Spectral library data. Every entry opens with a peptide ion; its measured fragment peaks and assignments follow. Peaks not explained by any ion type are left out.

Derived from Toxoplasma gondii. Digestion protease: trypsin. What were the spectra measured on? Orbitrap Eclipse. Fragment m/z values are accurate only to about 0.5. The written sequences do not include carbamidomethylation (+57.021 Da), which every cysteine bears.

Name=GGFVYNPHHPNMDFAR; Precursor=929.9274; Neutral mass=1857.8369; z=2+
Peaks
120.07,0.107 [imm(F)]
175.10,0.193 [y1]
262.19,0.188 [b3]
333.31,0.131 [a4]
361.24,0.109 [b4]
393.29,0.165 [y3]
494.36,0.140 [y8 2+]
496.35,0.101 [a5]
524.25,0.108 [b5]
562.82,0.224 [y9 2+]
611.48,0.354 [y10 2+]
668.53,0.152 [y11 2+]
799.56,0.101 [y13 2+]
850.49,1.000 [y7]
851.43,0.263 [y7 M+1]
855.36,0.101 [b8-NH3]
872.33,0.133 [b8]
920.85,0.129 [prec-H2O 2+]
987.61,0.402 [y8]
988.55,0.123 [y8 M+1]
1009.59,0.202 [b9]
1124.78,0.108 [y9]
1221.71,0.580 [y10]
1222.77,0.183 [y10 M+1]
1335.72,0.119 [y11]
1498.83,0.109 [y12]
Confidence in the match: 0.99

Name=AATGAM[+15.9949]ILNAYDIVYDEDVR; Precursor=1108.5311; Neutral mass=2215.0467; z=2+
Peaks
175.20,0.267 [y1]
274.30,0.444 [y2]
501.35,0.280 [b6-H2O or y4-NH3]
518.32,0.457 [y4]
633.31,0.330 [y5]
796.41,0.565 [y6]
797.54,0.301 [y6 M+1]
841.41,0.325 [b9-H2O]
859.56,0.247 [b9]
895.49,0.290 [y7]
913.56,0.279 [b10-NH3]
1008.55,0.323 [y8]
1123.44,0.632 [y9]
1124.54,0.323 [y9 M+1]
1286.79,0.515 [y10]
1357.79,0.449 [y11]
1471.79,0.506 [y12]
1472.81,0.541 [y12 M+1]
1584.91,1.000 [y13]
1586.03,0.285 [y13 M+1]
Confidence in the match: 0.99

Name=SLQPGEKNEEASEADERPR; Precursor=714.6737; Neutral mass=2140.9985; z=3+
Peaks
173.19,0.160 [a2]
201.09,0.067 [b2]
329.20,0.048 [b3]
398.21,0.165 [a4]
516.03,0.043 [y9 2+]
580.46,0.026 [y10 2+]
605.70,0.518 [y16 3+]
702.10,0.057 [y12 2+]
766.16,0.097 [y13 2+]
859.22,0.090 [y15 2+]
907.76,1.000 [y16 2+]
Confidence in the match: 0.99

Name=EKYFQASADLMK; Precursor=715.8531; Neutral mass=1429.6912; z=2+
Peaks
147.14,0.032 [y1]
586.98,1.000 [y10 2+]
664.55,0.032 [y6]
925.58,0.021 [b8]
1010.66,0.021 [y9]
Confidence in the match: 0.95

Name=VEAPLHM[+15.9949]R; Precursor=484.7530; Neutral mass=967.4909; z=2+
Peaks
86.06,0.143 [imm(L/I)]
110.08,0.086 [imm(H)]
175.12,0.197 [y1]
201.15,0.551 [a2]
229.17,0.757 [b2]
300.27,0.147 [b3]
322.30,0.097 [y2]
335.36,1.000 [y5 2+]
370.85,0.552 [y6 2+]
442.32,0.067 [y3-NH3]
459.30,0.197 [y3]
460.34,0.066 [y3 M+1]
476.02,0.315 [prec-H2O 2+]
572.39,0.198 [y4]
629.43,0.091 [b6-H2O]
669.47,0.520 [y5]
670.46,0.206 [y5 M+1]
740.50,0.326 [y6]
741.47,0.185 [y6 M+1]
869.46,0.100 [y7]
Confidence in the match: 0.99